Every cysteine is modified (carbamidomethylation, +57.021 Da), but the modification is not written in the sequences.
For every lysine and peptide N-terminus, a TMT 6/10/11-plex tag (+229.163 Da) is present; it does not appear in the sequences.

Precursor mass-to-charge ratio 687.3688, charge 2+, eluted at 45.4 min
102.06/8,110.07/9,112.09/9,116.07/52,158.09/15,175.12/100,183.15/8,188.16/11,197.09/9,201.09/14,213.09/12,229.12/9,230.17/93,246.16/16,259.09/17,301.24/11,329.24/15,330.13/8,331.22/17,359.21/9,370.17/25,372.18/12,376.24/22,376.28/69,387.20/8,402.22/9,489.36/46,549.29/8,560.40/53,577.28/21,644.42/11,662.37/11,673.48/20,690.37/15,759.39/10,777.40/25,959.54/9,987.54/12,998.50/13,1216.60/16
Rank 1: EW[Dioxidation]LSPLPDR 0.90
PTMs: dioxidation on W2
Molecular formula: C59[13C]4H97N14[15N]O19
Theoretical neutral mass: 1372.7190 Da
Intensity explained: 48%
Backbone bonds with an ion: 6 of 8
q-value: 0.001
Species: Mus musculus
Precursor neutral mass: 1372.723 Da
Order taken from the database: P5-L6, P7-D8
Fragment matches: {"y1": 175.12, "y3": 387.20, "b1": 359.21, "b2": 577.28, "b3": 690.37, "b4": 777.40, "b6": 987.54, "y1-NH3": 158.09, "y3-NH3": 370.17, "y8-NH3": 998.50, "b4-H2O": 759.39, "a1": 331.22, "a2": 549.29, "a3": 662.37, "a6": 959.54, "immonium E": 102.06, "immonium R-NH3": 112.09, "whole tag": 230.17}

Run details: Species: Mus musculus. Sample conditions: strain: C57BL/6 background; material: tibialis anterior muscle; health: mixed: healthy and Duchenne muscular dystrophy models; multiplexed genotypes: wild type, mdx, mdx52 (3 mice each); fraction: IEF fraction 33. The peptides come from proteins digested with trypsin. MS instrument: Q Exactive | fragmentation: HCD.